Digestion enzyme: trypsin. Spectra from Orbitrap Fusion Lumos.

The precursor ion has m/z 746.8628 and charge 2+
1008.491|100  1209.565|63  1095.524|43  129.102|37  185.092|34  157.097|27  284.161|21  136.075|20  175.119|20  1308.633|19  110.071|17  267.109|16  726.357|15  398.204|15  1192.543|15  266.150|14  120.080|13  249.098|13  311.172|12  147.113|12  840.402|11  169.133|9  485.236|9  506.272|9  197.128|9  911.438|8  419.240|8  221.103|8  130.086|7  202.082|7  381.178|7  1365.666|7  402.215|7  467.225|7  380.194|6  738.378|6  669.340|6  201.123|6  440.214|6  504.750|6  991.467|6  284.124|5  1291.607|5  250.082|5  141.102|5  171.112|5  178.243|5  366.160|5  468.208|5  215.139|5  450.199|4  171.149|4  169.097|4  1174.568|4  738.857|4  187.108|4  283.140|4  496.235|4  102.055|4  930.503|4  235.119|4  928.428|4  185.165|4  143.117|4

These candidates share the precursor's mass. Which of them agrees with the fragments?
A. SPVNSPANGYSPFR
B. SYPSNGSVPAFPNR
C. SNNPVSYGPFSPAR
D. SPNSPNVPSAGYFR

Candidate A, SPVNSPANGYSPFR. Matched b and y ions per candidate: 16 for A, 1 for B, 2 for C and 4 for D.

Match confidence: confident, 99%
Explained peaks:
120.08  immonium F
136.08  immonium Y
141.10  int. PA-CO
157.10  a2
169.10  int. PA
169.13  int. PV-CO
175.12  y1
185.09  b2
197.13  int. PV
202.08  int. NS
266.15  b3-H2O
283.14  int. PAN
284.16  b3
311.17  int. PVN
380.19  b4-H2O
381.18  b4-NH3
398.20  b4
402.22  y3-NH3
419.24  y3
467.23  b5-H2O
468.21  b5-NH3
485.24  b5
496.24  y9-NH3^2
504.75  y9^2
506.27  y4
669.34  y5
726.36  y6
840.40  y7
911.44  y8
991.47  y9-NH3
1008.49  y9
1095.52  y10
1192.54  y11-NH3
1209.57  y11
1291.61  y12-NH3
1308.63  y12